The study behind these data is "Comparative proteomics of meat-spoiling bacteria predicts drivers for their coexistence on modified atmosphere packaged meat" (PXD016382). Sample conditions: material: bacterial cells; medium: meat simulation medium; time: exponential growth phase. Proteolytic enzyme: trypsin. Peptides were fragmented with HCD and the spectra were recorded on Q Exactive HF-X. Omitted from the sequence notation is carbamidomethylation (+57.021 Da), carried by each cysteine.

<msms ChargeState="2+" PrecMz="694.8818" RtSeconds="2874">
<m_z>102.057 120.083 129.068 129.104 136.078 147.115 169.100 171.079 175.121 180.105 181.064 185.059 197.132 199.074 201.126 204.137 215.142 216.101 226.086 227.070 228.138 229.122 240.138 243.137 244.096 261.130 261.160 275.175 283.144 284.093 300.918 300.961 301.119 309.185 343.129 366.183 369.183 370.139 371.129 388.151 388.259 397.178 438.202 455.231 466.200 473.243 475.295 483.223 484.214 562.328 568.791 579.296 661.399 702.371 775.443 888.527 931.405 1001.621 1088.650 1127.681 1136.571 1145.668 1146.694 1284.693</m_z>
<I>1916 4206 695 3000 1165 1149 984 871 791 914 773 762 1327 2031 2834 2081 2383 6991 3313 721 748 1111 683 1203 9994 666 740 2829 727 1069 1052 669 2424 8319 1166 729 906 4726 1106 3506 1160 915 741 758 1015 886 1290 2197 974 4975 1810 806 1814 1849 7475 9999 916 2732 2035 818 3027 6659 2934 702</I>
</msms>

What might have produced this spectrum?
NEGSIINVSSIAGK
Confidence: very high

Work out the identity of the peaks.
102.057 immonium E | 129.068 int AG | 129.104 y(1)-H2O | 147.115 y(1) | 201.126 int SI | 204.137 y(2) | 216.101 a(2) | 226.086 b(2)-H2O | 227.070 b(2)-NH3 | 228.138 int IN | 244.096 b(2) | 275.175 y(3) | 284.093 b(3)-NH3 | 301.119 b(3) | 370.139 b(4)-H2O | 371.129 b(4)-NH3 | 388.151 b(4) | 388.259 y(4) | 475.295 y(5) | 483.223 b(5)-H2O | 484.214 b(5)-NH3 | 562.328 y(6) | 661.399 y(7) | 775.443 y(8) | 888.527 y(9) | 1001.621 y(10) | 1088.650 y(11) | 1145.668 y(12)

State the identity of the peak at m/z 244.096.
Ion: b(2). m/z: 244.096. Corresponds to the first 2 residues (NE), charge 1+.